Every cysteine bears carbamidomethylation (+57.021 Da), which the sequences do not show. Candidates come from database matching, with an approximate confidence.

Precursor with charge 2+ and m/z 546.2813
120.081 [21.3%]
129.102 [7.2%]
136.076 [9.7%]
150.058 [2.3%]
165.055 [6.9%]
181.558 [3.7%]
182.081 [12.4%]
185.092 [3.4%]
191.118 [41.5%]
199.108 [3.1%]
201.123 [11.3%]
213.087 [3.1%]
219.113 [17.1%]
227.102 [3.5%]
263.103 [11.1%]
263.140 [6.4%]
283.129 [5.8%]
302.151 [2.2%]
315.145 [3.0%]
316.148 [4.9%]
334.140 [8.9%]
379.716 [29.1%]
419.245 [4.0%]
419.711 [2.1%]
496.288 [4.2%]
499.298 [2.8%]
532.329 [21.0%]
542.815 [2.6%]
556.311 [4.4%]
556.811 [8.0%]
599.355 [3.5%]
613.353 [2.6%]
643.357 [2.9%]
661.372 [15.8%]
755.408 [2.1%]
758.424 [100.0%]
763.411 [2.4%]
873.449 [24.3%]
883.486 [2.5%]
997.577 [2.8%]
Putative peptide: AFDPELRIM (prob. 99%)
Chemical formula: C49H78N12O14S
Monoisotopic mass: 1090.5481 Da
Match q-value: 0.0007
Precursor neutral mass: 1090.548 Da
Fragment matches: 120.08 = F immonium, 150.06 = y1, 185.09 = internal-DP-CO, 191.12 = a2, 199.11 = internal-PE-CO, 213.09 = internal-DP, 219.11 = b2, 227.10 = internal-PE, 263.10 = internal-FD, 263.14 = y2, 334.14 = b3, 379.72 = y6(2+), 419.25 = y3, 496.29 = internal-PELR, 532.33 = y4, 643.36 = y5-H2O, 661.37 = y5, 758.42 = y6, 873.45 = y7

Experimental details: The origin of the sample is Homo sapiens. Sarkosyl-insoluble, pronase-treated TDP-43 filaments dissolved in HFIP, reduced, alkylated, chymotrypsin-digested, STAGE-tip fractionated; nanoLC C18 (HSS T3) on Orbitrap Eclipse, DDA HCD MS2. The enzyme used for digestion was chymotrypsin. Mass spectrometer: Orbitrap Eclipse. Fragmentation method: HCD.